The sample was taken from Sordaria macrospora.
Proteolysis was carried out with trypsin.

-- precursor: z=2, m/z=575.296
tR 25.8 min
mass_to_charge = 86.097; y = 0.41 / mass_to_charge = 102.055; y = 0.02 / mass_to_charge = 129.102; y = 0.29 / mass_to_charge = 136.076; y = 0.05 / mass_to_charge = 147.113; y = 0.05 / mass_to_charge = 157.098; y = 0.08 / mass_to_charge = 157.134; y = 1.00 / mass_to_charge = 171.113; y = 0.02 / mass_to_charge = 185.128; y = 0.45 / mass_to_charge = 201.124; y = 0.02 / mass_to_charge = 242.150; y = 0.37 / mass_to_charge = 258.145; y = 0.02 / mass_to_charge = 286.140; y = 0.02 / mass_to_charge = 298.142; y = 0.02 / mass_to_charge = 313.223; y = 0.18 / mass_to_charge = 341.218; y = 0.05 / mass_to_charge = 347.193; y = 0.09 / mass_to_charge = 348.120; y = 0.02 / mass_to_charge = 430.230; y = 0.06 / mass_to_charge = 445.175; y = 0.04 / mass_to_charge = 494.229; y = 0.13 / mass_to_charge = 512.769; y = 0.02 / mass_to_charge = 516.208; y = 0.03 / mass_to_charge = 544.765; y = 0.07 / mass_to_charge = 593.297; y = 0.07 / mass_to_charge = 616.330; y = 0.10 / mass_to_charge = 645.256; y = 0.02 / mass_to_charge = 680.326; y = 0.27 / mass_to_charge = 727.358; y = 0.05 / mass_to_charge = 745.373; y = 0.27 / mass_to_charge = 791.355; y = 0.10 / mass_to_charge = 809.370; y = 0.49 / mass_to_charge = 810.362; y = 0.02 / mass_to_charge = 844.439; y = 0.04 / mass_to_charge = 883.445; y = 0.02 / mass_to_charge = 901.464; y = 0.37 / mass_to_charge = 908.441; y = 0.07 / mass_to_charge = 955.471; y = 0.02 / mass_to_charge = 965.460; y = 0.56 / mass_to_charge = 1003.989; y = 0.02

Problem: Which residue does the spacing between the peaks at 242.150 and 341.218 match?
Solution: The spacing of 99.068 matches valine (V), whose residue mass is 99.068.

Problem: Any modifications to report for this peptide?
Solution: Yes. Modification list: oxidation on M8.

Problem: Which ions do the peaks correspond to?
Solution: 147.11 y1; 347.19 y3; 494.23 y4; 593.30 y5; 680.33 y6; 809.37 y7; 908.44 y8; 965.46 y9; 185.13 b2; 242.15 b3; 341.22 b4; 129.10 y1-H2O; 258.15 y2-H2O; 430.23 y4-CH4SO; 616.33 y6-CH4SO; 745.37 y7-CH4SO; 791.36 y7-H2O; 844.44 y8-CH4SO; 901.46 y9-CH4SO; 157.13 a2; 313.22 a4; 157.10 int(GV); 171.11 int(LG); 286.14 int(GVE); 348.12 int(M[+15.9949]AE); 86.10 imm(L/I); 102.06 imm(E)

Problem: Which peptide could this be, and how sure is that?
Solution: ALGVESVM[+15.9949]AEK
Confidence in the match: 0.99

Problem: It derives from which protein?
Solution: Uncharacterized protein (SMACR_07351, A0A8S8ZNR5), residues 226 to 236.

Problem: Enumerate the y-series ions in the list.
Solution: y1, y3, y4, y5, y6, y7, y8 and y9.